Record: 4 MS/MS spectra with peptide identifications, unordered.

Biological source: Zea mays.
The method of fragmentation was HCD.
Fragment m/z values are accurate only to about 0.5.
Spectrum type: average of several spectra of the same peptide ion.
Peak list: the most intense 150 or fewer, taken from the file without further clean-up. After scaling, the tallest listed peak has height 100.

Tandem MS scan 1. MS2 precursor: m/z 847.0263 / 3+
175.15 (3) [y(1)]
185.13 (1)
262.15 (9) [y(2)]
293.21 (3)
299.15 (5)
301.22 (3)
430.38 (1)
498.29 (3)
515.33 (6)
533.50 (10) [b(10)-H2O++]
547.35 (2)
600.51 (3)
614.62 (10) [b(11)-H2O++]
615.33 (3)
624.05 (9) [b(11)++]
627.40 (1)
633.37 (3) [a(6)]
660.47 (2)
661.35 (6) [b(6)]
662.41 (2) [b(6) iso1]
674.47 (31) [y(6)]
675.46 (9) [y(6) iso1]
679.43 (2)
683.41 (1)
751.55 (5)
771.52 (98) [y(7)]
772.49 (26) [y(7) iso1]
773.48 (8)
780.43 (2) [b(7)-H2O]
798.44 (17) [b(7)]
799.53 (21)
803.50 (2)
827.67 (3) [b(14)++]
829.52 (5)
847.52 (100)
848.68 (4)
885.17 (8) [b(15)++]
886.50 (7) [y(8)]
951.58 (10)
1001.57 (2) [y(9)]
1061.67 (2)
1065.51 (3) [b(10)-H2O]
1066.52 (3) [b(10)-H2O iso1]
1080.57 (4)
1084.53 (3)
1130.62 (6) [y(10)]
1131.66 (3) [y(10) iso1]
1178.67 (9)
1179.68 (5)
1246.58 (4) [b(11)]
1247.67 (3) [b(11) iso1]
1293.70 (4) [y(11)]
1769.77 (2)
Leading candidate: YDSSAHHPSTYYEDDPPVSESR
Certainty: 0.90
Formula: C109H151N29O42
Theoretical neutral mass: 2538.0571 Da
Intensity explained: 57%

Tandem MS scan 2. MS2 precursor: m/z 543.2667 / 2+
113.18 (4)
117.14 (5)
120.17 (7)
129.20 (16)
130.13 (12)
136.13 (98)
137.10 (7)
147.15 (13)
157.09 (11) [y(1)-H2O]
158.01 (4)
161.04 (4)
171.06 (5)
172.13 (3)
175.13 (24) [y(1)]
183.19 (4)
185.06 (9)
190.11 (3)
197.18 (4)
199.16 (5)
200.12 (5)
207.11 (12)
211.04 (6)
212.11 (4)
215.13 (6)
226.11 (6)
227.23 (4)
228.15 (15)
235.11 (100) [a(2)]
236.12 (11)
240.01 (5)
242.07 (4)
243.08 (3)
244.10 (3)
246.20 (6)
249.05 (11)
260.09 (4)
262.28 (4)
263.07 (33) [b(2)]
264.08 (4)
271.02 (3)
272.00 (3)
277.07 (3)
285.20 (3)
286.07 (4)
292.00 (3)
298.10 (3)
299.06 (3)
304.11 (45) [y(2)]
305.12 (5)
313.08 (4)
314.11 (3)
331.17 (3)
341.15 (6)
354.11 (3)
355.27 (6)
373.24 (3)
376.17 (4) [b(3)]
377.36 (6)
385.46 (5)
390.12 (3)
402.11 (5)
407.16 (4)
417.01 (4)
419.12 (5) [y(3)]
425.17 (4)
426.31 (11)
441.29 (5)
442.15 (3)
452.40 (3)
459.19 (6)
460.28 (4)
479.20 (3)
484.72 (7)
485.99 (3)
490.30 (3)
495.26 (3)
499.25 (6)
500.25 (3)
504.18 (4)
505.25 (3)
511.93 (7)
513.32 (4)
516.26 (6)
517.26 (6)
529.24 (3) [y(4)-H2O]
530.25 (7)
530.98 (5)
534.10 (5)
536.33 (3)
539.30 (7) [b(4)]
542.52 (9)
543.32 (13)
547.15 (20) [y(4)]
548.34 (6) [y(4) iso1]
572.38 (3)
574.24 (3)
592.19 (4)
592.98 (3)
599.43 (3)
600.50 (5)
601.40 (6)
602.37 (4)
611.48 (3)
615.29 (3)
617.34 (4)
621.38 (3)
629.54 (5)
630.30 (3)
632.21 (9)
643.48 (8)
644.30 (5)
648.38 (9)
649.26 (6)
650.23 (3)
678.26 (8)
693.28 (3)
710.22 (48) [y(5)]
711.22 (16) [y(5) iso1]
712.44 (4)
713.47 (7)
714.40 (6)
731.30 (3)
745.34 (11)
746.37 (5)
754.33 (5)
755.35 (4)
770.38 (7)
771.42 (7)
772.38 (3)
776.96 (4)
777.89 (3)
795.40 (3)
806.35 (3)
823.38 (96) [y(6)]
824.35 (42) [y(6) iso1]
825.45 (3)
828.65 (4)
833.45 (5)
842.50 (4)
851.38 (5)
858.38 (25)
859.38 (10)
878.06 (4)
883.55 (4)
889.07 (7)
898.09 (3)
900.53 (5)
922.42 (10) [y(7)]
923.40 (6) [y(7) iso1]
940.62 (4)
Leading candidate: YVLYQDER
Certainty: 0.99
Formula: C49H72N12O16
Theoretical neutral mass: 1084.5189 Da
Intensity explained: 37%

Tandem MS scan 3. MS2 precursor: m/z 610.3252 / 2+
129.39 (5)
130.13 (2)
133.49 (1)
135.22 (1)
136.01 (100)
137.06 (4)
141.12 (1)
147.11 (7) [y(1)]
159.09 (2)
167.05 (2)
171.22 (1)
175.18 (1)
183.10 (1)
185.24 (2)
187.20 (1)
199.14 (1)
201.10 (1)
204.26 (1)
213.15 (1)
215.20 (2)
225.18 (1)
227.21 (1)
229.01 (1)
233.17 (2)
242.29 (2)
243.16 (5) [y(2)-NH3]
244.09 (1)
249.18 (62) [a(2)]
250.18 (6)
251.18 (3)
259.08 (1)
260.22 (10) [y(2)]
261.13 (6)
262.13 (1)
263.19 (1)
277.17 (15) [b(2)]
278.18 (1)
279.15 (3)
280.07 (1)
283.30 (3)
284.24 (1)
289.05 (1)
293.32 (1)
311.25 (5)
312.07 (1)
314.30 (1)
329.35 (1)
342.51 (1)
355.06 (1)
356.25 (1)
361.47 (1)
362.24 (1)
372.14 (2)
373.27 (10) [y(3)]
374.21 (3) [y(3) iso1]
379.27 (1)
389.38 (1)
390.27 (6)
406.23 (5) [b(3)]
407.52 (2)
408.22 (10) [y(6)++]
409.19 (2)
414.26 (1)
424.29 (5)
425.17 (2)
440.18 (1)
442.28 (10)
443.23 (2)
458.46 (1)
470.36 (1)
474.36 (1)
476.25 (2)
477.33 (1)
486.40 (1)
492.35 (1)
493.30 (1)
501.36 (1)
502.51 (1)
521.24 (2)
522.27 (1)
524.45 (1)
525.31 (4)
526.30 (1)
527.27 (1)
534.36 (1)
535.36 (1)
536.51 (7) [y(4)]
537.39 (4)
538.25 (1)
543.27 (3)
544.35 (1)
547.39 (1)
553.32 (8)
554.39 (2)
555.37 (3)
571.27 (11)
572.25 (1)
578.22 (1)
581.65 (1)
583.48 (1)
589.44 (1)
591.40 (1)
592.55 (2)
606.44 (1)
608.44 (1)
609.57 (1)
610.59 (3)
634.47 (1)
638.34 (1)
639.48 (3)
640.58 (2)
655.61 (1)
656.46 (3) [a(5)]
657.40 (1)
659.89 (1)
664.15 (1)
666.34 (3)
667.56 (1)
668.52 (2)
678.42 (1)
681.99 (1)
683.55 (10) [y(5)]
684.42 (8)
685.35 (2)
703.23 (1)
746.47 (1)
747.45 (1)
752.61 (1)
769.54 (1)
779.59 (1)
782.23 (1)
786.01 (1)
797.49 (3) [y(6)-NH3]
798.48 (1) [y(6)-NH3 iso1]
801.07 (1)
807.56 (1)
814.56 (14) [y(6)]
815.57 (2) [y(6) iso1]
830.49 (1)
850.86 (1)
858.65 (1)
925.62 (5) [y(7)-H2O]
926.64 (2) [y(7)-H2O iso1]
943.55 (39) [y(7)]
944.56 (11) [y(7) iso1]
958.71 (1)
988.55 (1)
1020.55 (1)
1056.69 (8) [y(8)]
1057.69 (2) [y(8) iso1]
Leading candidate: YLEMFYILK
Certainty: 0.99
Formula: C61H90N10O14S
Theoretical neutral mass: 1218.6359 Da
Intensity explained: 43%

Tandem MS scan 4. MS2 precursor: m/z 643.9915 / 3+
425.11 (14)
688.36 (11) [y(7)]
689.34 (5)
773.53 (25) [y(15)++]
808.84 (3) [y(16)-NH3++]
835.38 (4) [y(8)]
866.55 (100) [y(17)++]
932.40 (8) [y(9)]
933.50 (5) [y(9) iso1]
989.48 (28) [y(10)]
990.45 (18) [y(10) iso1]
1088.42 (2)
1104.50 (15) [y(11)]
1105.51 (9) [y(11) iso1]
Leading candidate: VVVSSC[Carbamidomethyl]GHDGPFGATGVKR
Certainty: 0.90
Formula: C82H132N26O26S
Theoretical neutral mass: 1928.9527 Da
Intensity explained: 91%